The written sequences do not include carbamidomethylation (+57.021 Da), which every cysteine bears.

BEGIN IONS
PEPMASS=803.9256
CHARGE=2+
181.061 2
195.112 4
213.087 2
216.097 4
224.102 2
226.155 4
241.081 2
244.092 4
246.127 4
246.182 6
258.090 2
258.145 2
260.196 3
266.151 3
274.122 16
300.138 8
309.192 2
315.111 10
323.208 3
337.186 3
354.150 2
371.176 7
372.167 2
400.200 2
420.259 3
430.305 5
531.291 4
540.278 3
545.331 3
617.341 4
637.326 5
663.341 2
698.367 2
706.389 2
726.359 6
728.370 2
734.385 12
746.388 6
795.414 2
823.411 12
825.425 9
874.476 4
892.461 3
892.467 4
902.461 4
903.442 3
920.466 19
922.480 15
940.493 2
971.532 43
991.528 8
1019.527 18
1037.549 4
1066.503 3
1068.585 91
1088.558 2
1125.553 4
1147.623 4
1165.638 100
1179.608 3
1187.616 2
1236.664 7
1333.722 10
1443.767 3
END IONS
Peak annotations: 246.182 [y2 +VK]; 617.341 [y5 +NAW]; 746.388 [y6 +E]; 874.476 [y7 +K]; 971.532 [y8 +P]; 1068.585 [y9 +P]; 1165.638 [y10 +P]; 1236.664 [y11 +A]; 1333.722 [y12 +P]; 274.122 [b2 +(+43.01)-VM]; 371.176 [b3 +P]; 728.370 [y6-H2O]; 1147.623 [y10-H2O]; 246.127 [a2]; 795.414 [p-NH3 2+]; 195.112 [internal-PP]; 216.097 [internal-EN-CO]; 226.155 [internal-PK]; 244.092 [internal-EN]; 258.145 [internal-KE]; 266.151 [internal-PAP]; 300.138 [internal-MPA]; 323.208 [internal-PPK]; 372.167 [internal-NAW]; 420.259 [internal-PPPK]; 540.278 [internal-PKENA]; 637.326 [internal-PPKENA]; 726.359 [internal-PKENAW]
Top hit: (+43.01)-VMPAPPPKENAWVK
Estimated confidence: high, 90%
Alternatives: nothing close
PTMs: carbamylation on the N-terminus; Error: +1.8 ppm; Intensity explained: 67%; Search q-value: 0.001; Protein match: Eukaryotic translation initiation factor 4B (EIF4B, P23588); Position in protein: 473-486; Species: Homo sapiens; Observed mass: 1605.837 Da; Residues whose order the peaks leave open: V1-M2, N10-W12, V13-K14

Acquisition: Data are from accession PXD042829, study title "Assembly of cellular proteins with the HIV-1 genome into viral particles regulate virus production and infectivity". The sample material stems from Homo sapiens. The sample: strain: SupT1; material: Flag immunoprecipitate from cell lysate. Proteins were subjected to digestion with trypsin. The experiment used Q Exactive as its mass spectrometer. Peaks come from MaxQuant's processed lists, in which most multiply charged fragments are given as 1+.